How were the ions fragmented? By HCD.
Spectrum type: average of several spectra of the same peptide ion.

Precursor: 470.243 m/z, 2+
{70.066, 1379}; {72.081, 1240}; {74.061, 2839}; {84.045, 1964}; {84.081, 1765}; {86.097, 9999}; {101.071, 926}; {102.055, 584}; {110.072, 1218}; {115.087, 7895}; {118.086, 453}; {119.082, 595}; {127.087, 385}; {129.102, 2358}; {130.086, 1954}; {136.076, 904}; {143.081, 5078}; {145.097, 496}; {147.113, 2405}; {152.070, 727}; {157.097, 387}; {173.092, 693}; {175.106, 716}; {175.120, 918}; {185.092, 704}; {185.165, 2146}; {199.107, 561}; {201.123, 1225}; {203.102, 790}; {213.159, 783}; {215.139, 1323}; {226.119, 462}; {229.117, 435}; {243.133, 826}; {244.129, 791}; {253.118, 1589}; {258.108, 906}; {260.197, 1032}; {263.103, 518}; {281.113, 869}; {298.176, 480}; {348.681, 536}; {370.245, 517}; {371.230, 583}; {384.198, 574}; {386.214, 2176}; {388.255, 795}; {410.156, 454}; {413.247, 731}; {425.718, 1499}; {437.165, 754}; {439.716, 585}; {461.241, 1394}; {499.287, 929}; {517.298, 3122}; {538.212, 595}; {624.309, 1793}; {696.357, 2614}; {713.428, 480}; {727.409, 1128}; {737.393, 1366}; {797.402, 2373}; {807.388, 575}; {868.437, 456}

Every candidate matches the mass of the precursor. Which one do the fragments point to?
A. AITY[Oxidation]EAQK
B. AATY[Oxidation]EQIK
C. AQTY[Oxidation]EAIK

B, which is AATY[Oxidation]EQIK. Matched fragment ions of the b and y series: 2 for A, 10 for B and 3 for C.

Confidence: very strong, 99%
Fragment ions: [(74.061, "immonium T"), (84.045, "immonium E-H2O"), (84.081, "immonium K-NH3"), (86.097, "immonium L/I"), (101.071, "immonium Q"), (102.055, "immonium E"), (115.087, "a2"), (129.102, "y1-H2O"), (130.086, "y1-NH3"), (136.076, "immonium Y"), (143.081, "b2"), (145.097, "int. AT-CO"), (147.113, "y1"), (173.092, "int. AT"), (226.119, "b3-H2O"), (244.129, "b3"), (253.118, "int. TY[Oxidation]-CO"), (258.108, "int. EQ"), (260.197, "y2"), (263.103, "int. TY[Oxidation]-H2O"), (281.113, "int. TY[Oxidation]"), (348.681, "y5++"), (370.245, "y3-H2O"), (371.230, "y3-NH3"), (388.255, "y3"), (410.156, "int. TY[Oxidation]E"), (425.718, "y7-H2O++"), (437.165, "int. Y[Oxidation]EQ"), (461.241, "precursor-H2O++"), (499.287, "y4-H2O"), (517.298, "y4"), (538.212, "int. TY[Oxidation]EQ"), (696.357, "y5"), (797.402, "y6"), (868.437, "y7")]